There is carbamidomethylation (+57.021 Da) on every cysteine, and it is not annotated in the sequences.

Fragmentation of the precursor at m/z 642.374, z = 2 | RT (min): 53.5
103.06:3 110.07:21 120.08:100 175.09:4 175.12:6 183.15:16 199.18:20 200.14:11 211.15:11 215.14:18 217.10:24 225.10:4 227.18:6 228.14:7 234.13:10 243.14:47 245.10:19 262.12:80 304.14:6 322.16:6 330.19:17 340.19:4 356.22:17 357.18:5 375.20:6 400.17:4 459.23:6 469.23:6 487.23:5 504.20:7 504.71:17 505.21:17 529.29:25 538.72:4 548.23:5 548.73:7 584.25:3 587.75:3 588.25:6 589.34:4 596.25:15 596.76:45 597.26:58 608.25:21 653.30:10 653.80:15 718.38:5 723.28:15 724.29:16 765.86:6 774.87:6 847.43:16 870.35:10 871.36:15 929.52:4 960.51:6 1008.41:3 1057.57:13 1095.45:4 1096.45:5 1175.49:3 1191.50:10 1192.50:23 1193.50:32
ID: LIPLEEVDLSR
P(correct): 0.90
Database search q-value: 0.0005
Fragment assignments:
103.06 3 ?
110.07 21 ?
120.08 100 ?
175.09 4 ?
175.12 6 y1
183.15 16 ?
199.18 20 a2
200.14 11 ?
211.15 11 ?
215.14 18 ?
217.10 24 ?
225.10 4 ?
227.18 6 b2
228.14 7 ?
234.13 10 ?
243.14 47 ?
245.10 19 ?
262.12 80 ?
304.14 6 ?
322.16 6 ?
330.19 17 ?
340.19 4 ?
356.22 17 ?
357.18 5 ?
375.20 6 ?
400.17 4 ?
459.23 6 ?
469.23 6 ?
487.23 5 ?
504.20 7 ?
504.71 17 ?
505.21 17 ?
529.29 25 y9 2+
538.72 4 ?
548.23 5 ?
548.73 7 ?
584.25 3 ?
587.75 3 ?
588.25 6 ?
589.34 4 y5
596.25 15 ?
596.76 45 ?
597.26 58 ?
608.25 21 ?
653.30 10 ?
653.80 15 ?
718.38 5 y6
723.28 15 ?
724.29 16 ?
765.86 6 ?
774.87 6 ?
847.43 16 y7
870.35 10 ?
871.36 15 ?
929.52 4 ?
960.51 6 y8
1008.41 3 ?
1057.57 13 y9
1095.45 4 ?
1096.45 5 ?
1175.49 3 ?
1191.50 10 ?
1192.50 23 ?
1193.50 32 ?

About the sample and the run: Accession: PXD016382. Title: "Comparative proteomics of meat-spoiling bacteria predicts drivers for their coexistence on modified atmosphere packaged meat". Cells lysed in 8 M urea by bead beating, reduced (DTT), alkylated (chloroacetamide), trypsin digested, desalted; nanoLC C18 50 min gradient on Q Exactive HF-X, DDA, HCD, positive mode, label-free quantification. The sample: material: bacterial cells; medium: meat simulation medium; time: exponential growth phase. Peptides were produced with trypsin as the protease. Spectra were recorded on Q Exactive HF-X using HCD fragmentation.